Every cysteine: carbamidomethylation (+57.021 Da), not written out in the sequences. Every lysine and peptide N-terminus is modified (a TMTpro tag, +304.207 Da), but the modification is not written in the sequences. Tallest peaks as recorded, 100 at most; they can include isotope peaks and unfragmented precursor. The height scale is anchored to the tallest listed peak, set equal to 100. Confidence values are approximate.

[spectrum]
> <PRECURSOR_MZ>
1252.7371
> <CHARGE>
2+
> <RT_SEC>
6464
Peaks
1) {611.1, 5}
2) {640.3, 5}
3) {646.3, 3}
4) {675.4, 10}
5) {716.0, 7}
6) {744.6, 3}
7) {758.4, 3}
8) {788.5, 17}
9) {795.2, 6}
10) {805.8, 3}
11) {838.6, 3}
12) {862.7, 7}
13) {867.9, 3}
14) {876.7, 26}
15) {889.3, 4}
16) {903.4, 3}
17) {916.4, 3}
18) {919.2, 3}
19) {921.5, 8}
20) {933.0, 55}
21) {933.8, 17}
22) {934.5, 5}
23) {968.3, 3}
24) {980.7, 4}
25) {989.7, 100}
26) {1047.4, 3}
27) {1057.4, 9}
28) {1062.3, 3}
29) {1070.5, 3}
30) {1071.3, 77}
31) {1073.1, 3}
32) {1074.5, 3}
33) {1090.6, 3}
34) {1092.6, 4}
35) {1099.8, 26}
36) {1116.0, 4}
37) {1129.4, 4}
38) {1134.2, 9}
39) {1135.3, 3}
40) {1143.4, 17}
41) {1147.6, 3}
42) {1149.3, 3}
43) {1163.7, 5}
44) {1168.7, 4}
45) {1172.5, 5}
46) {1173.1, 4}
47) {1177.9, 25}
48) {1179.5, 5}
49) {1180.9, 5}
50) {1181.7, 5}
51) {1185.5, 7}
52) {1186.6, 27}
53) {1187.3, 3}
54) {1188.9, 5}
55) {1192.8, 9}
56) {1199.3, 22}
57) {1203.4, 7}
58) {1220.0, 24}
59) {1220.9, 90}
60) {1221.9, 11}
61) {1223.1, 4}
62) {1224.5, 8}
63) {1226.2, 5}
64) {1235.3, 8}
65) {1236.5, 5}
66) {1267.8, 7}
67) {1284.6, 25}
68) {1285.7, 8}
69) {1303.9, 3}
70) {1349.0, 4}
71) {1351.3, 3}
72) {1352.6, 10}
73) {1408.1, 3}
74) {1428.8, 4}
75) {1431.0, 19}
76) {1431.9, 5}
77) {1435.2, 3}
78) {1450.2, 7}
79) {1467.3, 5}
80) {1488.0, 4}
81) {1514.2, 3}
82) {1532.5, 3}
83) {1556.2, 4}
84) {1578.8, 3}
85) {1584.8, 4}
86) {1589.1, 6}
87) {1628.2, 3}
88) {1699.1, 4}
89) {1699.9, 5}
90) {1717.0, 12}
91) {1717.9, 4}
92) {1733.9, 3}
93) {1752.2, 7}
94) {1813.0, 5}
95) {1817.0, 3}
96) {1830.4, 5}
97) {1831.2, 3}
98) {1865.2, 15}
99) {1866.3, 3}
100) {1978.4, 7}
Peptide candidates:
1) GLSLLKPLGTYILYGSSN (confident, 99%)
Mods: only the fixed ones
Molecular formula: C104[13C]14H192N22[15N]4O32
Calculated mass: 2503.4547 Da
Precursor mass error: +2.0 ppm
Intensity explained: 62%
Bond coverage: 12 of 17
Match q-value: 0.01
Measured neutral mass: 2503.460 Da
Specificity: one end was not made by the enzyme
Fragment assignments: y6 640.3, b4 675.4, b5 788.5, b11^2 876.7, y8 916.4, b12^2 933.0, b13^2 989.7, b14^2 1071.3, y10 1074.5, b15^2 1099.8, b16-H2O^2 1134.2, b16^2 1143.4, b17-H2O^2 1177.9, a6 1192.8, b6 1220.9, b6 M+1 1221.9, y12 1284.6, y12 M+1 1285.7, b8 1431.0, b8 M+1 1431.9, b9 1488.0, b10 1589.1, y13-NH3 1699.9, y13 1717.0, y13 M+1 1717.9, b11 1752.2, y14-NH3 1813.0, b12 1865.2, b12 M+1 1866.3, b13 1978.4

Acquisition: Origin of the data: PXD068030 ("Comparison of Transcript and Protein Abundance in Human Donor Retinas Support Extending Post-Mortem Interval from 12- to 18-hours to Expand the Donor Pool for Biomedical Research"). Sampled organism(s): Homo sapiens. Conditions of this sample: material: retina (macular punch inferior to fovea); mixed in multiplex: post-mortem interval 12 h and 18 h, 7 donors; fraction: high pH fraction 50% acetonitrile. Digestion: trypsin. Mass spectrometer: Orbitrap Eclipse. Fragmentation method: CID. The fragment scans are low resolution (about ±0.5 m/z).